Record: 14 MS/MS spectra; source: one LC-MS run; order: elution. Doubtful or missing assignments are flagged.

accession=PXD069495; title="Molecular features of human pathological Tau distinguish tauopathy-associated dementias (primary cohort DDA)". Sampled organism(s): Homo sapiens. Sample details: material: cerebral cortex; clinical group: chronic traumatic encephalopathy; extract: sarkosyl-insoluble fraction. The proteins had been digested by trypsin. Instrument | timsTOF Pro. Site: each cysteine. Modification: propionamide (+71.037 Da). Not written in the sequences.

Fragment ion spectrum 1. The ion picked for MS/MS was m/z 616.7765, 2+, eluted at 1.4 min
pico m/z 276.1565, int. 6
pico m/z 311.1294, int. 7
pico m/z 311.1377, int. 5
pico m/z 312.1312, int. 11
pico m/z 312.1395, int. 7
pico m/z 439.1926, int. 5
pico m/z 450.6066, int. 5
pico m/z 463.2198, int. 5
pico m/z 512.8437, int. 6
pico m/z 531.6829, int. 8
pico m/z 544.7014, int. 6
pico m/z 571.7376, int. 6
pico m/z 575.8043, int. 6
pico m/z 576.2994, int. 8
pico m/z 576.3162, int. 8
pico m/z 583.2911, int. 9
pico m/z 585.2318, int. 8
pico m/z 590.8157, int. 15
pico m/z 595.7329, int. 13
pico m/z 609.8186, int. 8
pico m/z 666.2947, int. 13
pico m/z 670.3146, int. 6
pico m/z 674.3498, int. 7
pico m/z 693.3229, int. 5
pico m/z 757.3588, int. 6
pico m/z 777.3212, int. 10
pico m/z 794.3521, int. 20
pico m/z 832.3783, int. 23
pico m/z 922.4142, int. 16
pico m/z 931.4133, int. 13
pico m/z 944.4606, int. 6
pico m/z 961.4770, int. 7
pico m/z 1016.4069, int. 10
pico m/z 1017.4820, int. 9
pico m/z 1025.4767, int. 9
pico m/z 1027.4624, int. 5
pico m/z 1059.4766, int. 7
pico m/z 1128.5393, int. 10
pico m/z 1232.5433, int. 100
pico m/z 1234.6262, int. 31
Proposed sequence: [Gln->pyro-Glu]-QAQGAQSTSDEK, very likely
Precursor neutral mass: 1231.538 Da
What each peak is:
276.1565 y2
666.2947 y6
794.3521 y7
922.4142 y9
311.1377 b3
439.1926 b5
777.3212 y7-NH3
1232.5433 parent

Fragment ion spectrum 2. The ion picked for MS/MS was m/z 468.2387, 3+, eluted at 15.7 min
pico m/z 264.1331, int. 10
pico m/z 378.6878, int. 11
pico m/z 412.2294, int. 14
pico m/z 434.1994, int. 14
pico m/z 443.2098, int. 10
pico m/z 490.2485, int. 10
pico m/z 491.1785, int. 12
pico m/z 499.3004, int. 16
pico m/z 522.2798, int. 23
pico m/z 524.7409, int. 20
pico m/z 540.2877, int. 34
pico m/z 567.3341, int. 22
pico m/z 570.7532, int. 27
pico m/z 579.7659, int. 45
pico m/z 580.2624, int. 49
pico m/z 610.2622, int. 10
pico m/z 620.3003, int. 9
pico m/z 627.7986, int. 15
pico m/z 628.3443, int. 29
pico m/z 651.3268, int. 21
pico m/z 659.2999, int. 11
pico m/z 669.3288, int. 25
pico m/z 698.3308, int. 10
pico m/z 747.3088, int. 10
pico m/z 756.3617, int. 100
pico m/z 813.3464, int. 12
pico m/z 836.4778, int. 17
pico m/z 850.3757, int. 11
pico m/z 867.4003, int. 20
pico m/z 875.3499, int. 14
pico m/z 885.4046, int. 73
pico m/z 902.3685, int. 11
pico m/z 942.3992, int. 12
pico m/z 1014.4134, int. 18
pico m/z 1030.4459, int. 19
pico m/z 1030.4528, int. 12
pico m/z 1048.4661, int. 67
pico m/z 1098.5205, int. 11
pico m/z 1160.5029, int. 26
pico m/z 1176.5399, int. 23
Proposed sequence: ILQYESEQQHK, near certain
Precursor neutral mass: 1401.694 Da
What each peak is:
412.2294 y3
540.2877 y4
669.3288 y5
756.3617 y6
378.6878 y6++
885.4046 y7
443.2098 y7++
1048.4661 y8
524.7409 y8++
522.2798 y4-H2O
651.3268 y5-H2O
867.4003 y7-H2O
434.1994 y7-H2O++
1030.4528 y8-H2O
579.7659 y9-H2O++
580.2624 y9-H2O++ iso1

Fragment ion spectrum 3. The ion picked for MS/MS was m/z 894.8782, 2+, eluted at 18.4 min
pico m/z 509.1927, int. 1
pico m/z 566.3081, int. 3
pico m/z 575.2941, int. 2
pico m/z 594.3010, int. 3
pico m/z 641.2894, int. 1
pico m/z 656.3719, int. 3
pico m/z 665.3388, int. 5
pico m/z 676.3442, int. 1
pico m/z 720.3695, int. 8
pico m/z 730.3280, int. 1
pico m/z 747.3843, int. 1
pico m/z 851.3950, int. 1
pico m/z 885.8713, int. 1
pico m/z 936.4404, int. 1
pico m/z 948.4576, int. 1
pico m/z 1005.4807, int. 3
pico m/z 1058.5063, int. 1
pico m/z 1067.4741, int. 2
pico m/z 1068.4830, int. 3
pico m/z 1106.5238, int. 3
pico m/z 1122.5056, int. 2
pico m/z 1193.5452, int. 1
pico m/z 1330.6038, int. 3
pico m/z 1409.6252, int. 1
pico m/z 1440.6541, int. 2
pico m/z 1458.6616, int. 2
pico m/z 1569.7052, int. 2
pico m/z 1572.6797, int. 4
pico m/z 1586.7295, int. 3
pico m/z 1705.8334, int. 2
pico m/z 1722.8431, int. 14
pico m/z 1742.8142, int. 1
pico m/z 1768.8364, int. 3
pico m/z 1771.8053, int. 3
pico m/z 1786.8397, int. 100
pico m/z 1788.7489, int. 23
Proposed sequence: TDYECTGSNATYHGAK, very likely
Precursor neutral mass: 1787.742 Da
What each peak is:
575.2941 y5
676.3442 y6
747.3843 y7
948.4576 y9
1005.4807 y10
1106.5238 y11
1409.6252 y13
1572.6797 y14
509.1927 b4
885.8713 parent-H2O++
1788.7489 parent
Likely interfering peptide: TVQQHAGETDPVTTM[Oxidation]R [z=2] - b5 594.3010, b6 665.3388, y6 720.3695, b10 1067.4741, y11 1193.5452, y12 1330.6038, y13 1458.6616, y14 1586.7295

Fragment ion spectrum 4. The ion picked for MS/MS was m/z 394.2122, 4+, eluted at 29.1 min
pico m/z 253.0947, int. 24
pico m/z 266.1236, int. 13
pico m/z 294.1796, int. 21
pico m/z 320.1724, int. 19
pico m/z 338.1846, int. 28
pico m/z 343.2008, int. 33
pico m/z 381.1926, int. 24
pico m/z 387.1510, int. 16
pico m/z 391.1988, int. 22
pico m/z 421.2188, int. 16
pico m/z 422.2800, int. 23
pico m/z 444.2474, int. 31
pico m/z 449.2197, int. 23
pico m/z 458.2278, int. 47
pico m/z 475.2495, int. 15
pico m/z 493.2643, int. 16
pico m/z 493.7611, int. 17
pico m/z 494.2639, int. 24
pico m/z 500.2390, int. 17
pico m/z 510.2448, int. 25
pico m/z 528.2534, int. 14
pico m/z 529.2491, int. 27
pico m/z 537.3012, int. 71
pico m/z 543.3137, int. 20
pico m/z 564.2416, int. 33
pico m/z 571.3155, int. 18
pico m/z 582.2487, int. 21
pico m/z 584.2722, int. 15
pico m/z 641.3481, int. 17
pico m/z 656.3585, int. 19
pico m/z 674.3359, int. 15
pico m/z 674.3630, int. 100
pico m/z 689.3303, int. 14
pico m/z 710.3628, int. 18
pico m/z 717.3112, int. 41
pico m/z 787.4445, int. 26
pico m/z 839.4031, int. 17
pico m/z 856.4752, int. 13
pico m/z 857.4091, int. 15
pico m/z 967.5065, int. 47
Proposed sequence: VKDDIESLHDKFK, near certain
Precursor neutral mass: 1572.820 Da
What each peak is:
294.1796 y2
422.2800 y3
537.3012 y4
674.3630 y5
787.4445 y6
343.2008 b3
458.2278 b4
571.3155 b5
656.3585 y5-H2O
856.4752 y7-H2O
493.2643 y8-H2O++
543.3137 a5
320.1724 internal SLH-H2O
338.1846 internal SLH
381.1926 internal HDK
391.1988 internal DKF
493.7611 y8-H2O++ iso1

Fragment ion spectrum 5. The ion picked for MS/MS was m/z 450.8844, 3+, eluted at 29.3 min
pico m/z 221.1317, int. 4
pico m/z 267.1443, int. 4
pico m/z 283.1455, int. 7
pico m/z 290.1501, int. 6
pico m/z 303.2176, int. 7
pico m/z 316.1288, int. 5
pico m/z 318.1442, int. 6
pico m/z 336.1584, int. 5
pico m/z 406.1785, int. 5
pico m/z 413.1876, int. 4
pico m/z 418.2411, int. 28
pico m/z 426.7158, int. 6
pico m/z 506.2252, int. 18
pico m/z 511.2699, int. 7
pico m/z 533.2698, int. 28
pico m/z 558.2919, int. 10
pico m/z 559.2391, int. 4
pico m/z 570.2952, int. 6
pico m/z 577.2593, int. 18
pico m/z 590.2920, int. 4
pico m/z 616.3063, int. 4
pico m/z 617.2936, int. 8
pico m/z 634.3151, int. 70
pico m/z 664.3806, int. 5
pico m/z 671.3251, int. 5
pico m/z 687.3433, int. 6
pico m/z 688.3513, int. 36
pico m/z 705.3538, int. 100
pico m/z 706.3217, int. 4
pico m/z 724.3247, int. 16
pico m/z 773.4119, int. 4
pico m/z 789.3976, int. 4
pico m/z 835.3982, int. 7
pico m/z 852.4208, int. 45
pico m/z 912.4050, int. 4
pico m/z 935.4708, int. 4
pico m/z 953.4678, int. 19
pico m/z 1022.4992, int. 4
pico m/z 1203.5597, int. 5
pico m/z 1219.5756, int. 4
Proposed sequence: FYSLWDTGYAK, toss-up
Precursor neutral mass: 1349.631 Da
What each peak is:
953.4678 y8
1203.5597 y10
935.4708 y8-H2O
1022.4992 y9-H2O
283.1455 a2

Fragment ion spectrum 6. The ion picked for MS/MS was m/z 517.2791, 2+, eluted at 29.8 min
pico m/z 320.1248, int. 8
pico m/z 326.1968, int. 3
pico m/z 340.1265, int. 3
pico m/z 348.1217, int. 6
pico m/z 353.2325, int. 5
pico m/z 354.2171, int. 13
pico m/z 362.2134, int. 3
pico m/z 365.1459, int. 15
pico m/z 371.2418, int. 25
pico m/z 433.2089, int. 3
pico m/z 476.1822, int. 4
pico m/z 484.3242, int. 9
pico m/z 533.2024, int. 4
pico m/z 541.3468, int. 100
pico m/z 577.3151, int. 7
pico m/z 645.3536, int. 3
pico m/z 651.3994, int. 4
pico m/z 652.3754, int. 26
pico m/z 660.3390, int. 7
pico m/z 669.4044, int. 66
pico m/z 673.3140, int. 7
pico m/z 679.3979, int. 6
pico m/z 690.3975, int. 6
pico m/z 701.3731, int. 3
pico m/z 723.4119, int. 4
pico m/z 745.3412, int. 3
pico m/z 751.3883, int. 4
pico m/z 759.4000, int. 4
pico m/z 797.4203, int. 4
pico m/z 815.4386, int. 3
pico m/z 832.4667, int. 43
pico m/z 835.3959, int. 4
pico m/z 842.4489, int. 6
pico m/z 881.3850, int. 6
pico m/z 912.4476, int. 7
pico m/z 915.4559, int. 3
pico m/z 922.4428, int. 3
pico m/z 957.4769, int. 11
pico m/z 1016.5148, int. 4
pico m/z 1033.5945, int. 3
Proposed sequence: SNYQGLPVR, near certain
Precursor neutral mass: 1032.544 Da
What each peak is:
371.2418 y3
484.3242 y4
541.3468 y5
669.4044 y6
832.4667 y7
365.1459 b3
353.2325 y3-H2O
354.2171 y3-NH3
652.3754 y6-NH3
815.4386 y7-NH3
348.1217 b3-NH3
476.1822 b4-NH3
533.2024 b5-NH3

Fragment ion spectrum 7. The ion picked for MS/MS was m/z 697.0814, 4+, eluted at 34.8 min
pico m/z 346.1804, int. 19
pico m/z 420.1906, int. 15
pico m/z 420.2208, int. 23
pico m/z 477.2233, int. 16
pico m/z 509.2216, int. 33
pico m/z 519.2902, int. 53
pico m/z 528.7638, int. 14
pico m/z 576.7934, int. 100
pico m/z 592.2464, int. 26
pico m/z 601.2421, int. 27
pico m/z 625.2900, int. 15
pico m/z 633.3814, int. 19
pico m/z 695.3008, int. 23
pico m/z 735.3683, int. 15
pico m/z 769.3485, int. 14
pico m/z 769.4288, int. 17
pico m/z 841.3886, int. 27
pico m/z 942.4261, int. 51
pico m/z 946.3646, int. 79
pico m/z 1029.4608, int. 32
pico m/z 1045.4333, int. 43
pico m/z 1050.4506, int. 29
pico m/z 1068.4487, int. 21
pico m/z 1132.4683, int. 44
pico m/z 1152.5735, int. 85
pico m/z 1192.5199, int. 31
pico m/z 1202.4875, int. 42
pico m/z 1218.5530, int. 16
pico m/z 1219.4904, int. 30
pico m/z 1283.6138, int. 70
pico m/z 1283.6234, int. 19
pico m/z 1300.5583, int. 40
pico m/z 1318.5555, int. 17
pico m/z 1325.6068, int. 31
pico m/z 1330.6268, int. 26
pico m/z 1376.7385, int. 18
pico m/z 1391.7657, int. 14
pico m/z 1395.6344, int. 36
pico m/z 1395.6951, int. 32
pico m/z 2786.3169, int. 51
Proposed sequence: TM[Oxidation]HGHDHNVSSVAIMPNGDHIVSASR, very likely
Precursor neutral mass: 2784.296 Da
What each peak is:
420.2208 y4
519.2902 y5
769.4288 y7
1152.5735 y11
576.7934 y11++
1283.6138 y12
946.3646 b8
1045.4333 b9
1132.4683 b10
1219.4904 b11
1318.5555 b12
695.3008 b13++
601.2421 b11-H2O++
1300.5583 b12-H2O
1325.6068 b13-CH4SO
942.4261 b18-H2O++
1068.4487 b20-H2O++
1218.5530 b23-NH3++

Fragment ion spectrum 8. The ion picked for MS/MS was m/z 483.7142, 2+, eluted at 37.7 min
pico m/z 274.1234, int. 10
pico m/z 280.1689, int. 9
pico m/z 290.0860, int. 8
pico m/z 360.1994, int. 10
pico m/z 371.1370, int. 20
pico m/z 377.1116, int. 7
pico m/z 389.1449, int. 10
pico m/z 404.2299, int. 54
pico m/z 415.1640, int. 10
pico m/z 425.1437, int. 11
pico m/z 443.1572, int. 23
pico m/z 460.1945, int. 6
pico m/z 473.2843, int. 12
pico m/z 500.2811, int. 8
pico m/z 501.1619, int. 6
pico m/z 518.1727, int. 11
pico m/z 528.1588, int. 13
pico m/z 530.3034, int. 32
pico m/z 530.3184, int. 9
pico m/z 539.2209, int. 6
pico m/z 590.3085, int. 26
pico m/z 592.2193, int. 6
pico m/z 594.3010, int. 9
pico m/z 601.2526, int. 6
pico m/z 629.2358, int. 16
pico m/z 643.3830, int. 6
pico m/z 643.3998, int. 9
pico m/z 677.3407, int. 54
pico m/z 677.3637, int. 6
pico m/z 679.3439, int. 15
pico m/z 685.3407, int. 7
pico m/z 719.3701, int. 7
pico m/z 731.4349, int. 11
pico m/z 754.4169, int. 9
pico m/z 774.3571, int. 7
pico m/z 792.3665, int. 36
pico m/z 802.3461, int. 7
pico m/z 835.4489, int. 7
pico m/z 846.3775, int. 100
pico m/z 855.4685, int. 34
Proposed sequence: CDSWWAK, near certain
Precursor neutral mass: 965.414 Da
What each peak is:
404.2299 y3
590.3085 y4
677.3407 y5
792.3665 y6
377.1116 b3
774.3571 y6-H2O
371.1370 internal DSW-H2O
389.1449 internal DSW
460.1945 internal SWW

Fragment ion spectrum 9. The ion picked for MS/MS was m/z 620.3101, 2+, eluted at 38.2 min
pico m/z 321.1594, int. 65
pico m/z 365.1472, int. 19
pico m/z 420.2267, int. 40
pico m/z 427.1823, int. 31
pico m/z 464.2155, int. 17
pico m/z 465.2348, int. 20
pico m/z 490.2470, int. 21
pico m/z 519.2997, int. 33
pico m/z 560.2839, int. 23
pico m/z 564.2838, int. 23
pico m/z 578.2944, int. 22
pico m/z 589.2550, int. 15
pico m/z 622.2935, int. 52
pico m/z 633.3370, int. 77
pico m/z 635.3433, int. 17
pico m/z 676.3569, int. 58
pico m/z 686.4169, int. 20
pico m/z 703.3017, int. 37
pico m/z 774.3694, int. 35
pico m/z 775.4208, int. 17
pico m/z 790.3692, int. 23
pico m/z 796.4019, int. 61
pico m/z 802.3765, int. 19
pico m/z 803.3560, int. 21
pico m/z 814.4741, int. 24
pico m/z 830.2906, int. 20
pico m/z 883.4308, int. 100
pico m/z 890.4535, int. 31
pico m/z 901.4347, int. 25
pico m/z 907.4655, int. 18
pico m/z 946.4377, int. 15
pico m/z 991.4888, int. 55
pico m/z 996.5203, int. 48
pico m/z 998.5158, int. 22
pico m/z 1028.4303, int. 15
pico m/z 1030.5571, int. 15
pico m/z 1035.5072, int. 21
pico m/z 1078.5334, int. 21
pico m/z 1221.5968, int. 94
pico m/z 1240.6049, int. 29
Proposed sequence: QDISYNVVCK, near certain
Precursor neutral mass: 1238.606 Da
What each peak is:
321.1594 y2
420.2267 y3
519.2997 y4
633.3370 y5
796.4019 y6
883.4308 y7
996.5203 y8
490.2470 y8-NH3++
427.1823 b4-NH3
589.2550 b5-H2O
703.3017 b6-H2O
802.3765 b7-H2O
803.3560 b7-NH3
901.4347 b8-H2O
365.1472 internal SYN
464.2155 internal SYNV

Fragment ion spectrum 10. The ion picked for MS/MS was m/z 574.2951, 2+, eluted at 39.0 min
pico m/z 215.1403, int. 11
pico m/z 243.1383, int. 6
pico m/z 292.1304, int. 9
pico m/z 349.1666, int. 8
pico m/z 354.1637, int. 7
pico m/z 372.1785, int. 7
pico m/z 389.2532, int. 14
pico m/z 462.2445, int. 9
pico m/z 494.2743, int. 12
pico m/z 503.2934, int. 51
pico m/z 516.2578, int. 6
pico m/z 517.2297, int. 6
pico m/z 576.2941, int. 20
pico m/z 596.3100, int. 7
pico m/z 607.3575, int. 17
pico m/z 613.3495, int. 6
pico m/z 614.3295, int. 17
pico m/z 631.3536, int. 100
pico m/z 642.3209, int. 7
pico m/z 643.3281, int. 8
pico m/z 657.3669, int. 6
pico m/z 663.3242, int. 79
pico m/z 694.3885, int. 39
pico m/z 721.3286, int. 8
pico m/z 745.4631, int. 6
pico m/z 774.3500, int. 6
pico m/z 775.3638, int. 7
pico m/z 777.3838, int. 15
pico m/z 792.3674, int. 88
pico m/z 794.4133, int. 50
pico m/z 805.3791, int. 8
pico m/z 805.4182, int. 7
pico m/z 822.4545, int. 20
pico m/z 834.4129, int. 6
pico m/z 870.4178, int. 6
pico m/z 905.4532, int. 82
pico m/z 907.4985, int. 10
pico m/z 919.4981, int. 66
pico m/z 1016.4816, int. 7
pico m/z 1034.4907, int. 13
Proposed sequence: LEIESNICR, near certain
Precursor neutral mass: 1146.576 Da
What each peak is:
349.1666 y2
462.2445 y3
576.2941 y4
663.3242 y5
792.3674 y6
905.4532 y7
1034.4907 y8
243.1383 b2
774.3500 y6-H2O
1016.4816 y8-H2O
215.1403 a2
354.1637 internal EIE-H2O
372.1785 internal EIE

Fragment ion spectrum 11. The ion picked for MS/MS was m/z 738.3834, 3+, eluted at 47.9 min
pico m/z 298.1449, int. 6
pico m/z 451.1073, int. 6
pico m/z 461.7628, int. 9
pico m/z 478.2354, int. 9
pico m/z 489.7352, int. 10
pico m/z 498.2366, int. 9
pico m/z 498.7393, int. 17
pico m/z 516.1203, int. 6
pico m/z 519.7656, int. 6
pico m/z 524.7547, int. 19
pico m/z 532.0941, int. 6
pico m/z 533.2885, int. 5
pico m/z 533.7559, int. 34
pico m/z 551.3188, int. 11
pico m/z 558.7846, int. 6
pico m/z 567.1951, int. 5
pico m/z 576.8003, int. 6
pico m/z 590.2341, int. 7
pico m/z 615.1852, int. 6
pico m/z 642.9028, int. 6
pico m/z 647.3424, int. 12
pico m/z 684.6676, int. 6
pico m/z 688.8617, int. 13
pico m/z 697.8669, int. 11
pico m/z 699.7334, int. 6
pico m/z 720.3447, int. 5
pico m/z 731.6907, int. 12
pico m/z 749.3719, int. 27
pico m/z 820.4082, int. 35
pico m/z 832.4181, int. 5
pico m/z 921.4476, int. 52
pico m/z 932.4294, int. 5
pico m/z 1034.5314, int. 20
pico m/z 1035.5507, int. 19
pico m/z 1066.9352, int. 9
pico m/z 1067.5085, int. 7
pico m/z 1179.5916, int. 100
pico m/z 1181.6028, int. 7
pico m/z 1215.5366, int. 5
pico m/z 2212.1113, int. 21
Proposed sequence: SLAFHHSQSALLTASEDGTLK, very likely
Precursor neutral mass: 2212.128 Da
What each peak is:
533.2885 y5
749.3719 y7
820.4082 y8
921.4476 y9
1034.5314 y10
498.2366 b9++
533.7559 b10++
1179.5916 b11
524.7547 b10-H2O++
688.8617 b13-NH3++
832.4181 b16-NH3++

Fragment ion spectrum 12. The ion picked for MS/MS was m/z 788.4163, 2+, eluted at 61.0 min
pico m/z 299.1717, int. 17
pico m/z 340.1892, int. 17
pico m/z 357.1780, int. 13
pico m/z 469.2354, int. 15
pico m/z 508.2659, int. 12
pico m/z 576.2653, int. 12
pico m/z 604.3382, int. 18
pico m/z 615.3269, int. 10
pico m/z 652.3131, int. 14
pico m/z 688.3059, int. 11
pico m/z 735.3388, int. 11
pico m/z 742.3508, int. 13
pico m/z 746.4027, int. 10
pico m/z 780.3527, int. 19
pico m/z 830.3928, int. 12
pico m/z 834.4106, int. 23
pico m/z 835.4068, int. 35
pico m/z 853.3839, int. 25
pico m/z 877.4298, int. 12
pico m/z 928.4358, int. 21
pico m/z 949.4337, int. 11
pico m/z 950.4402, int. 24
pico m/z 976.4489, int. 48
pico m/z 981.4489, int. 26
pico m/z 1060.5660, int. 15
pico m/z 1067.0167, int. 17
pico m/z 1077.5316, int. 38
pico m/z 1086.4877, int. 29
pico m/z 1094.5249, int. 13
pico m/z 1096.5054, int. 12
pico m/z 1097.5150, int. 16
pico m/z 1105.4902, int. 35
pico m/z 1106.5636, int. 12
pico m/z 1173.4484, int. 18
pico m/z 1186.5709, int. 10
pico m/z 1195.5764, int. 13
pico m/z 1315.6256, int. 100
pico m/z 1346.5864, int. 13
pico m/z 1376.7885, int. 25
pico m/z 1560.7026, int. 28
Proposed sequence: SGALAVDVQMQSITR, toss-up
Precursor neutral mass: 1574.818 Da
What each peak is:
604.3382 y5
1077.5316 y9
615.3269 y11-H2O++

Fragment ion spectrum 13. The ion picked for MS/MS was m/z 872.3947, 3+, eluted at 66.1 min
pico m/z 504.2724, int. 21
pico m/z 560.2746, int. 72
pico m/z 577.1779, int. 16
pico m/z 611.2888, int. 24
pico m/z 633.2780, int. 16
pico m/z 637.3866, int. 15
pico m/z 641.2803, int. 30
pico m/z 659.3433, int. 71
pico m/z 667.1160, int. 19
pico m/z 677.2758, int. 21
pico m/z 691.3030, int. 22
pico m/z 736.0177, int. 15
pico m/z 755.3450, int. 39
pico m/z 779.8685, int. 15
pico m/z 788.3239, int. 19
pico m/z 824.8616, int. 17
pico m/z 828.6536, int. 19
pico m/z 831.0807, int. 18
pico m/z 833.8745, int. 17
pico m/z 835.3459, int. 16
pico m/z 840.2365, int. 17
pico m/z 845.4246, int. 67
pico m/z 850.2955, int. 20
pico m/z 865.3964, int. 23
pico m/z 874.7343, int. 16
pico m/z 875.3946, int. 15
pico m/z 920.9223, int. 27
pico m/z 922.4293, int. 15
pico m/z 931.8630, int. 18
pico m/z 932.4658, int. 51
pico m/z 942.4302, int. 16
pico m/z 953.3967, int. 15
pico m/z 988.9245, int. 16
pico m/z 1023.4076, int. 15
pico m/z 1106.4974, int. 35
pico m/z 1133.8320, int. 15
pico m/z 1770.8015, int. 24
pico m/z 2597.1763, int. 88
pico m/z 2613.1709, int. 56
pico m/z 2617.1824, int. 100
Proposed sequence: QQNTCHQQLEDLCSWVGQAER, very likely
Precursor neutral mass: 2614.162 Da
What each peak is:
560.2746 y5
659.3433 y6
845.4246 y7
932.4658 y8
1106.4974 y9
641.2803 b10++
755.3450 b12++
779.8685 y13-H2O++

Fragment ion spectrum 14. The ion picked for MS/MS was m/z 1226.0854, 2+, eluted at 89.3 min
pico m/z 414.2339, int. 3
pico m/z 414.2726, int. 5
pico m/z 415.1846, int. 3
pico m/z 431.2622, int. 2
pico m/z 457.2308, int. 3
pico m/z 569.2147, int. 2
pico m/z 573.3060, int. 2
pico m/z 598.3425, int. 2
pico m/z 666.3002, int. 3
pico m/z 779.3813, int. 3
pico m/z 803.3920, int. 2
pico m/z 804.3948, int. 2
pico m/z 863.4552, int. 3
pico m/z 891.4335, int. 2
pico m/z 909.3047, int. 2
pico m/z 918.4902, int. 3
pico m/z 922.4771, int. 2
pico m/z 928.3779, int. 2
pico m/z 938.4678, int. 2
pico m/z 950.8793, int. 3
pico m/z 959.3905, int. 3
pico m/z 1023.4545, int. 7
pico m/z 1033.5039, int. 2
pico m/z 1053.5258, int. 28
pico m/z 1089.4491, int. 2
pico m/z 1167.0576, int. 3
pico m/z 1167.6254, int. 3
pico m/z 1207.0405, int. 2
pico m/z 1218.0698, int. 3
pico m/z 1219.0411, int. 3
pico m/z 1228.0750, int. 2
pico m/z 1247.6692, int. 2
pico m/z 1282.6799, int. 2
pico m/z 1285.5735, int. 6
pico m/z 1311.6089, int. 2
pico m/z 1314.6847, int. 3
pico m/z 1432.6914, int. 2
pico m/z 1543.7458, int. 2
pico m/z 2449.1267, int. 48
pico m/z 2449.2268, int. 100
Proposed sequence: LNICYTEDYVLPSEYYGPLK, very likely
Precursor neutral mass: 2450.156 Da
What each peak is:
414.2726 y4
1053.5258 y9
1543.7458 y13
779.3813 b6
1023.4545 b8
1285.5735 b10
938.4678 y8-H2O
1247.6692 y11-H2O